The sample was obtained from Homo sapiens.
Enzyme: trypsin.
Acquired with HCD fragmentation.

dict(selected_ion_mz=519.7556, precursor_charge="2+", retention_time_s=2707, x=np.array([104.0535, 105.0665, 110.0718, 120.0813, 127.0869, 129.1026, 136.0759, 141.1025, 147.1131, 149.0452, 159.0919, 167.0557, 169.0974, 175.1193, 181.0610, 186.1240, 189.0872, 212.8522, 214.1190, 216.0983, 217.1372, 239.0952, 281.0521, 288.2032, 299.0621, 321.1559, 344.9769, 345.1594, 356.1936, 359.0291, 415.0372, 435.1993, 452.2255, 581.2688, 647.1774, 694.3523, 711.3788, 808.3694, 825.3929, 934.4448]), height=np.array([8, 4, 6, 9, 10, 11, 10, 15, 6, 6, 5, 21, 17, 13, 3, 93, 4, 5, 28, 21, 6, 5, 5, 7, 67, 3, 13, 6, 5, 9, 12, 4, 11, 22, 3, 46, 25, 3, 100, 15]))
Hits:
1) NVMLENYR: likely
2) [+43.0058]-AVMLENYR: unlikely
Labelled peaks for the leading candidate: Imm-M 104.0535; Imm-Y 136.0759; y(1) 175.1193; a(2) 186.1240; b(2) 214.1190; y(2)-NH3 321.1559; b(3) 345.1594; y(3)-NH3 435.1993; y(3) 452.2255; y(4) 581.2688; y(5) 694.3523; y(6)-NH3 808.3694; y(6) 825.3929